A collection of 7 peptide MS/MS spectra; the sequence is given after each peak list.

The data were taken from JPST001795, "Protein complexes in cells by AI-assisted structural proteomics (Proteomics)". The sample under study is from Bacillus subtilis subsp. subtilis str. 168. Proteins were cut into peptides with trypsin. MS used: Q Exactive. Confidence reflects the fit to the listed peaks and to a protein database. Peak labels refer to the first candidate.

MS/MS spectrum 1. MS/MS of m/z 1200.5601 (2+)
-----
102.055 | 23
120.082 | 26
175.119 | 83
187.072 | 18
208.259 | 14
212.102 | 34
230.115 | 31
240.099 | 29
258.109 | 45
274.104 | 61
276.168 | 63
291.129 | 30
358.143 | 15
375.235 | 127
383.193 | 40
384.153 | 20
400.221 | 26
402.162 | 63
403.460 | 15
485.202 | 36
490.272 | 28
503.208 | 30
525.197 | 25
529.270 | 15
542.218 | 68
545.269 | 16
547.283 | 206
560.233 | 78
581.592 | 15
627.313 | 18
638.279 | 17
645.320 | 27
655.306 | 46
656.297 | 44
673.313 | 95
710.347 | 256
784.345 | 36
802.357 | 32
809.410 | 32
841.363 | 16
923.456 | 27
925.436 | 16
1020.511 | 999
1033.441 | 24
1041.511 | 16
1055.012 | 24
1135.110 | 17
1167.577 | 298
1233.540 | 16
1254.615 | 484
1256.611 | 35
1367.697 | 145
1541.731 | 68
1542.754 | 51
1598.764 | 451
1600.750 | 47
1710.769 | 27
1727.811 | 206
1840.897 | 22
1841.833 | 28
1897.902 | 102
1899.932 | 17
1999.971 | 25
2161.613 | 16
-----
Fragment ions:
175.12,y1 +R
276.17,y2 +T
375.24,y3 +V
547.28,y5 +GD
710.35,y6 +Y
809.41,y7 +V
923.46,y8 +N
1020.51,y9 +P
1167.58,y10 +F
1254.62,y11 +S
1367.70,y12 +L
1541.73,y13 +C[+71.0371]
1598.76,y14 +G
1727.81,y15 +E
1840.90,y16 +I
1897.90,y17 +G
274.10,b3 +SGE
402.16,b4 +Q
503.21,b5 +T
560.23,b6 +G
673.31,b7 +I
802.36,b8 +E
1033.44,b10 +GC[+71.0371]
1233.54,b12 +LS
529.27,y5-18
1710.77,y15-17
1055.01,y19-18^2
384.15,b4-18
485.20,b5-18
542.22,b6-18
655.31,b7-18
656.30,b7-17
784.35,b8-18
841.36,b9-18
645.32,a7
187.07,internal-GE
212.10,internal-PN
230.12,internal-QT
240.10,internal-EQ-18
258.11,internal-EQ
400.22,internal-QTGI
102.06,immonium E
120.08,immonium F
Top candidate: SGEQTGIEGC[+71.0371]LSFPNVYGDVTR
Confidence: very likely
Close rivals: none
Protein: Peptide deformylase 1 (defA, P94462)

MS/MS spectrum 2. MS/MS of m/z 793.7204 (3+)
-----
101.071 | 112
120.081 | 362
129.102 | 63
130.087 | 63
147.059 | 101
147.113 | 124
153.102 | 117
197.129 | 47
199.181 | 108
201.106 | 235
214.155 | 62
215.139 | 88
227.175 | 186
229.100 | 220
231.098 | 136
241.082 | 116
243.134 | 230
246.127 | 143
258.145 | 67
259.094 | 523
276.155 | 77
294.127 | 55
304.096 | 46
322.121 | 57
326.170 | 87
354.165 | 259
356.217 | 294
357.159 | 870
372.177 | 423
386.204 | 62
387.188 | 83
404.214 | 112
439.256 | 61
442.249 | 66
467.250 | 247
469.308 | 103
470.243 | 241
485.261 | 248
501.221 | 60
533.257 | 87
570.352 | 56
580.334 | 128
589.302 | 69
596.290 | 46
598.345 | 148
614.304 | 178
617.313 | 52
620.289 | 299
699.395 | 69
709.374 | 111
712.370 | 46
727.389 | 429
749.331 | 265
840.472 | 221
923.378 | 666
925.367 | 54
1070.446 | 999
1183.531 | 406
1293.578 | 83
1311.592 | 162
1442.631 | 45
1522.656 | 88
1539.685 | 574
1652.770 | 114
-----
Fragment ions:
147.11,y1 +K
276.16,y2 +E
404.21,y3 +Q
533.26,y4 +E
620.29,y5 +S
749.33,y6 +E
923.38,y7 +C[+71.0371]
1070.45,y8 +F
1183.53,y9 +I
1311.59,y10 +Q
1442.63,y11 +M
1539.69,y12 +P
1652.77,y13 +I
259.09,b2 +EE
372.18,b3 +I
485.26,b4 +L
598.35,b5 +L
727.39,b6 +E
840.47,b7 +I
129.10,y1-18
130.09,y1-17
258.15,y2-18
386.20,y3-18
387.19,y3-17
1293.58,y10-18
1522.66,y12-17
241.08,b2-18
354.17,b3-18
467.25,b4-18
580.33,b5-18
709.37,b6-18
231.10,a2
570.35,a5
699.40,a6
199.18,internal-IL-28
201.11,internal-PM-28
215.14,internal-EI-28
227.18,internal-IL
229.10,internal-PM
243.13,internal-EI
294.13,internal-FC[+71.0371]-28
304.10,internal-C[+71.0371]E
322.12,internal-FC[+71.0371]
356.22,internal-EIL
357.16,internal-PMQ
470.24,internal-IPMQ
617.31,internal-PMQIF
101.07,immonium Q
120.08,immonium F
Top candidate: EEILLEIPMQIFC[+71.0371]ESEQEK
Confidence: very likely
Close rivals: none
Protein: Uncharacterized protein YlbN (ylbN, O34445)

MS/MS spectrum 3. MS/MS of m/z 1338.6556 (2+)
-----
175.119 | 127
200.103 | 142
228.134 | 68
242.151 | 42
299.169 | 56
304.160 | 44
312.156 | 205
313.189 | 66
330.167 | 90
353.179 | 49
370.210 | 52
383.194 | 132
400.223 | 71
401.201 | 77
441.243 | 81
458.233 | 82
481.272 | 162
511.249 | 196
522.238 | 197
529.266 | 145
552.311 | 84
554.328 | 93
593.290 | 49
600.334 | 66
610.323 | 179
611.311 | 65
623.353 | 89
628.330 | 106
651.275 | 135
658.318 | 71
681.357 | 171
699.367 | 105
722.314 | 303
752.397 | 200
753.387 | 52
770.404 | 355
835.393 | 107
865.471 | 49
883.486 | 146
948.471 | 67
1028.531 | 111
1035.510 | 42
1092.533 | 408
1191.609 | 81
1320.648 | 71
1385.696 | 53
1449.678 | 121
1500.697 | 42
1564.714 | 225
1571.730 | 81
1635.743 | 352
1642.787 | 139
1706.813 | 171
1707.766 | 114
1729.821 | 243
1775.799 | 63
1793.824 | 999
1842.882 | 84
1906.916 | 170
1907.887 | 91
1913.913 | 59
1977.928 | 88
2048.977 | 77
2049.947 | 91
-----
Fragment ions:
175.12,y1 +R
304.16,y2 +E
522.24,y4 +AM(+15.99)
651.28,y5 +E
722.31,y6 +A
835.39,y7 +I
948.47,y8 +L
1035.51,y9 +S
1092.53,y10 +G
1191.61,y11 +V
1320.65,y12 +E
1449.68,y13 +E
1564.71,y14 +D
1635.74,y15 +A
1706.81,y16 +A
1793.82,y17 +S
1906.92,y18 +I
1977.93,y19 +A
2048.98,y20 +A
330.17,b3 +ESI
401.20,b4 +A
529.27,b5 +Q
628.33,b6 +V
699.37,b7 +A
770.40,b8 +A
883.49,b9 +I
458.23,y4-64
658.32,y6-64
1028.53,y10-64
1385.70,y13-64
1642.79,y16-64
1729.82,y17-64
1775.80,y17-18
312.16,b3-18
383.19,b4-18
511.25,b5-18
610.32,b6-18
611.31,b6-17
681.36,b7-18
752.40,b8-18
753.39,b8-17
865.47,b9-18
600.33,a6
200.10,internal-AQ
228.13,internal-QV
242.15,internal-VAA
299.17,internal-AQV
313.19,internal-IAQ
370.21,internal-AQVA
Top candidate: ESIAQVAAISAADEEVGSLIAEAM(+15.99)ER
Confidence: near certain
Close rivals: none
Mods: oxidation on M24 | Monoisotopic mass: 2675.2960 Da | Share of listed intensity explained: 86% | Backbone bonds with an ion: 22 of 25

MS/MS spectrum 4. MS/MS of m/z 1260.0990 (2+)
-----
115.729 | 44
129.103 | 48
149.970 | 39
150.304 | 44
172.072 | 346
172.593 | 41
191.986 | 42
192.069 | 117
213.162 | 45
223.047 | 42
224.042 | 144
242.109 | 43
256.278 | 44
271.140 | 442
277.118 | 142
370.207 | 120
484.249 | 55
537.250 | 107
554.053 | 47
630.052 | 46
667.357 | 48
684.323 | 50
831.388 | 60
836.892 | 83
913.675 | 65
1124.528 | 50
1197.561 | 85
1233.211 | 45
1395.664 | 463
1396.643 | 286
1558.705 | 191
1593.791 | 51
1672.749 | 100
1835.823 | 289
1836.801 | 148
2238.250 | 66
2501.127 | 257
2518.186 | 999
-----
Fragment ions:
537.25,y5
684.32,y6 +F
831.39,y7 +F
1197.56,y10 +HQT
1395.66,y12 +PT
1558.71,y13 +Y
1672.75,y14 +N
836.89,y14^2
1835.82,y15 +Y
172.07,b2 +GN
271.14,b3 +V
370.21,b4 +V
484.25,b5 +N
1124.53,b10
129.10,y1-18
Top candidate: GNVVNSIYNYPTHQTFFSSSEK
Confidence: near certain
Close rivals: none
Mods: none | Monoisotopic mass: 2518.1765 Da | Share of listed intensity explained: 47% | Backbone bonds with an ion: 12 of 21 | Protein: Bacilliredoxin reductase Bdr (bdr, P50736)

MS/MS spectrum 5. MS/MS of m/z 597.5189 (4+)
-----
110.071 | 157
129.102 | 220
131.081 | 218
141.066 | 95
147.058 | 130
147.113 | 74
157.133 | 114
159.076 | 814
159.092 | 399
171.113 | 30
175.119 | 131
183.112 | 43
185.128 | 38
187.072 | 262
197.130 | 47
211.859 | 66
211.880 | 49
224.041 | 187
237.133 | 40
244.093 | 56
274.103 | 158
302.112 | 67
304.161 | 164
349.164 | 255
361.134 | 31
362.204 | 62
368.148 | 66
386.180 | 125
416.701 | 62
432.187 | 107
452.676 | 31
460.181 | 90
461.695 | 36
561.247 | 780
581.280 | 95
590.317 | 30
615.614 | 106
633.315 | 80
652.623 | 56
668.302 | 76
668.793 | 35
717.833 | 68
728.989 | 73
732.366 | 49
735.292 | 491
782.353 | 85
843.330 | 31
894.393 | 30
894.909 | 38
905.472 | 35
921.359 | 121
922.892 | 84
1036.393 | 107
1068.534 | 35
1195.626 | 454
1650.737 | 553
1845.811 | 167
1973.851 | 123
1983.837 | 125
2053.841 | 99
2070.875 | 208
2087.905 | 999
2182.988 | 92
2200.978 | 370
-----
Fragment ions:
175.12,y1 +R
304.16,y2 +E
416.70,y7^2
581.28,y10^2 +TID
668.30,y11^2 +C[+71.0371]
717.83,y12^2 +V
782.35,y13^2 +E
1650.74,y14 +S
894.39,y15^2 +H
615.61,y16^3 +G
1973.85,y17 +E
2087.91,y18 +N
2200.98,y19 +I
187.07,b2 +DA
2070.88,y18-17
2182.99,y19-18
159.08,a2
157.13,internal-AI-28
185.13,internal-AI
244.09,internal-NE
110.07,immonium H
Top candidate: DAINEGHSEVC[+71.0371]TIDRDGAEER
Confidence: very likely
Close rivals: none
Protein: DNA-entry nuclease (nucA, P12667)

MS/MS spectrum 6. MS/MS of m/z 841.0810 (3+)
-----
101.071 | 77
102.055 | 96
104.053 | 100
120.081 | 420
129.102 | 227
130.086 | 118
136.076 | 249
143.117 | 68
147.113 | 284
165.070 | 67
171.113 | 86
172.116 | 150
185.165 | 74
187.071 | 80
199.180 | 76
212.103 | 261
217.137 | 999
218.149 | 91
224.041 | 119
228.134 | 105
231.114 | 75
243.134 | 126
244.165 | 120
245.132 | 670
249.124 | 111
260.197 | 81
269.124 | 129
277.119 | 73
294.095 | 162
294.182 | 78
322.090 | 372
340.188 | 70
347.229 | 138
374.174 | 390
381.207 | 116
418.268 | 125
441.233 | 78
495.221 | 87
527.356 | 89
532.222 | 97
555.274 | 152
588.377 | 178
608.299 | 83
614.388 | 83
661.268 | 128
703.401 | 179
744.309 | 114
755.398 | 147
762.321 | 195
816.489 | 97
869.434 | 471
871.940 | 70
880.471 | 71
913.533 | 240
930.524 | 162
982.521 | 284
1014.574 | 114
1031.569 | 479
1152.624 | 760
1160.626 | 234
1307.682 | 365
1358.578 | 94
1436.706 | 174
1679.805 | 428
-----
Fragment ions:
147.11,y1 +K
218.15,y2 +A
381.21,y3 +Y
555.27,y5 +SS
755.40,y7 +SL
869.43,y8 +N
982.52,y9 +I
1152.62,y11 +GL
880.47,y17^2
322.09,b2 +M[+15.9949]C[+71.0371]
532.22,b4 +PI
661.27,b5 +E
762.32,b6 +T
129.10,y1-18
130.09,y1-17
871.94,y17-17^2
744.31,b6-18
294.10,a2
269.12,internal-GPN
340.19,internal-PIE
441.23,internal-PIET
495.22,internal-PEGPN
608.30,internal-PEGPNI
102.06,immonium E
104.05,immonium M
136.08,immonium Y
Top candidate: M[+15.9949]C[+71.0371]PIETPEGPNIGLINSLSSYAK
Confidence: very likely
Close rivals: none
Protein: DNA-directed RNA polymerase subunit beta (rpoB, P37870)

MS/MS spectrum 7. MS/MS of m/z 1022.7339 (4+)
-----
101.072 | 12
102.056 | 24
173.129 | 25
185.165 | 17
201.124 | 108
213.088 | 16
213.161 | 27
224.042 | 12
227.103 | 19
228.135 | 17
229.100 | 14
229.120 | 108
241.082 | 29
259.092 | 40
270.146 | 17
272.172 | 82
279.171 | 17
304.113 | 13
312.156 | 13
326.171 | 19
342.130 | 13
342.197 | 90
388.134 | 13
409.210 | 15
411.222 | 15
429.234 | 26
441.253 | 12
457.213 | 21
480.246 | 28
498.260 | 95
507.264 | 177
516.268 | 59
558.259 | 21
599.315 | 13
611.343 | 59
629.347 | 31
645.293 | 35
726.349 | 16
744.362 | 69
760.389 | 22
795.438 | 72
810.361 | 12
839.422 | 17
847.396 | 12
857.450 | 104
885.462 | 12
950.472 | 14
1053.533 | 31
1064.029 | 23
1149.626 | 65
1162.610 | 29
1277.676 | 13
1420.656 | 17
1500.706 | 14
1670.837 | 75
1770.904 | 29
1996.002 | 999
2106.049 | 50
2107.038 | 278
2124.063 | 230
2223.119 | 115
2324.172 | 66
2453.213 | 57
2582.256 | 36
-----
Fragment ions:
272.17,y2 +PR
498.26,y4 +PE
599.32,y5 +T
795.44,y7 +PV
1149.63,y10 +PKE
1277.68,y11 +Q
1670.84,y14 +TYE
885.46,y15^2 +V
1996.00,y17 +PE
2124.06,y18 +Q
2223.12,y19 +V
2324.17,y20 +T
1162.61,y20^2
2453.21,y21 +E
2582.26,y22 +E
1420.66,y24^2 +EE
229.12,b2 +DL
342.20,b3 +I
429.23,b4 +S
516.27,b5 +S
629.35,b6 +L
760.39,b7 +M
2106.05,y18-18
2107.04,y18-17
1053.53,y18-18^2
411.22,b4-18
611.34,b6-18
201.12,a2
227.10,internal-PE
228.14,internal-VQ
241.08,internal-EE-18
259.09,internal-EE
304.11,internal-SES
326.17,internal-PEV
388.13,internal-EEE
101.07,immonium Q
102.06,immonium E
Top candidate: DLISSLMNSESAEEEETVQPEVTYEQPKEPVTPEPR
Confidence: near certain
Close rivals: none
Mods: none | Monoisotopic mass: 4086.9103 Da | Share of listed intensity explained: 79% | Backbone bonds with an ion: 21 of 35 | Protein: Flagellar motor switch phosphatase FliY (fliY, P24073)